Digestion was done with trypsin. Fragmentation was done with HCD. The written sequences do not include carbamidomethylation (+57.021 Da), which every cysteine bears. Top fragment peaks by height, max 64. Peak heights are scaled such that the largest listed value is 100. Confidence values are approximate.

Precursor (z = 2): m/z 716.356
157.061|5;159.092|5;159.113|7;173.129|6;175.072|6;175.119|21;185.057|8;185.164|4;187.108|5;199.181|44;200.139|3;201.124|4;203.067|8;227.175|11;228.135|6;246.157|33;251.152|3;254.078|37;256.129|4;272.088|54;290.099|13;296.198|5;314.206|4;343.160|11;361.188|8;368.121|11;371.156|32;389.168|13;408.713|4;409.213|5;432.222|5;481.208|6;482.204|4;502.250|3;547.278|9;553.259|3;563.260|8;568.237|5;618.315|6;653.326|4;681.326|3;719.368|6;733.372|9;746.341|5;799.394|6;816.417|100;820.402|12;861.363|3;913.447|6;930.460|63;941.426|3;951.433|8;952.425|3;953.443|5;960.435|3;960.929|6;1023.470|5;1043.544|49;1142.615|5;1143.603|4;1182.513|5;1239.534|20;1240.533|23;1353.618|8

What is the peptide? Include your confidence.
#1 DSSVLNPTAWWR (99%)

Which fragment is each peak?
159.092 -> imm(W); 159.113 -> internal SV-CO; 175.072 -> a2; 175.119 -> y1; 185.057 -> b2-H2O; 187.108 -> internal SV; 200.139 -> internal LN-CO; 203.067 -> b2; 228.135 -> internal LN; 272.088 -> b3-H2O; 290.099 -> b3; 371.156 -> b4-H2O; 389.168 -> b4; 408.713 -> y6 2+; 502.250 -> b5; 547.278 -> y3; 618.315 -> y4; 719.368 -> y5; 799.394 -> y6-NH3; 816.417 -> y6; 930.460 -> y7; 1043.544 -> y8; 1142.615 -> y9

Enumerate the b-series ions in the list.
b2, b3, b4 and b5.

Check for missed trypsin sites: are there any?
None.

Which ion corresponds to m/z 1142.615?
Ion y9 is the peak at m/z 1142.615: the last 9 residues (VLNPTAWWR), charge 1+.